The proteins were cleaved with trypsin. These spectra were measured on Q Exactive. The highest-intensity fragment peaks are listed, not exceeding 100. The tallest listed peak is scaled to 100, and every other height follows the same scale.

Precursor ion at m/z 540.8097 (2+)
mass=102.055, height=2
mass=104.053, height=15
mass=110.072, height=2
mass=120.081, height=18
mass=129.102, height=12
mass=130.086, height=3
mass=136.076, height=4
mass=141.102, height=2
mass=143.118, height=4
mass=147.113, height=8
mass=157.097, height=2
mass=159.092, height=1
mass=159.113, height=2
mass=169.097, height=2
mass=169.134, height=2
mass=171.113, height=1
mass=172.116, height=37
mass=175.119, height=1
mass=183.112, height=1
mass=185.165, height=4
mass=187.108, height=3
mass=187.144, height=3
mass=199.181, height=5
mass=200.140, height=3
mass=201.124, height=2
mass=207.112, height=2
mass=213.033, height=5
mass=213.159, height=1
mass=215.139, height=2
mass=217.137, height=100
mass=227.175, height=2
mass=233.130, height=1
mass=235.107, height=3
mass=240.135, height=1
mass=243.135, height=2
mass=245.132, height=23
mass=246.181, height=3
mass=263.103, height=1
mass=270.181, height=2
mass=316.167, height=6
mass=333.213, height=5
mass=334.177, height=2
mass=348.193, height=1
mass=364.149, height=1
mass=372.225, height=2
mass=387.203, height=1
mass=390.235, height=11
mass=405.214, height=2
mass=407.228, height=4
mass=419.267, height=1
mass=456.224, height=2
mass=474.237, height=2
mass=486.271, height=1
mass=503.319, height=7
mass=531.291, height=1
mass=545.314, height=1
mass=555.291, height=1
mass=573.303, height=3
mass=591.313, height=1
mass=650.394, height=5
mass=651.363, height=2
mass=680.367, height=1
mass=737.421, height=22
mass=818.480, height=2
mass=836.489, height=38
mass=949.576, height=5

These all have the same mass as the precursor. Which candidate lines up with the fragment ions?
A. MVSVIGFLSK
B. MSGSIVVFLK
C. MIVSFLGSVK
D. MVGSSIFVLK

C
The b and y ions that match come to 2 for A, 2 for B, 10 for C and 2 for D.

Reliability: secure
Marked peaks:
- 104.053: Imm-M
- 120.081: Imm-F
- 129.102: y1-H2O
- 130.086: y1-NH3
- 143.118: internal-LG-CO
- 147.113: y1
- 159.113: internal-VS-CO
- 169.097: internal-VS-H2O
- 171.113: internal-LG
- 185.165: internal-IV-CO
- 187.108: internal-VS
- 207.112: internal-SF-CO
- 213.159: internal-IV
- 217.137: a2
- 235.107: internal-SF
- 245.132: b2
- 246.181: y2
- 316.167: internal-VSF-H2O
- 333.213: y3
- 334.177: internal-VSF
- 348.193: internal-SFL
- 372.225: y4-H2O
- 390.235: y4
- 405.214: internal-SFLG
- 503.319: y5
- 650.394: y6
- 737.421: y7
- 818.480: y8-H2O
- 836.489: y8
- 949.576: y9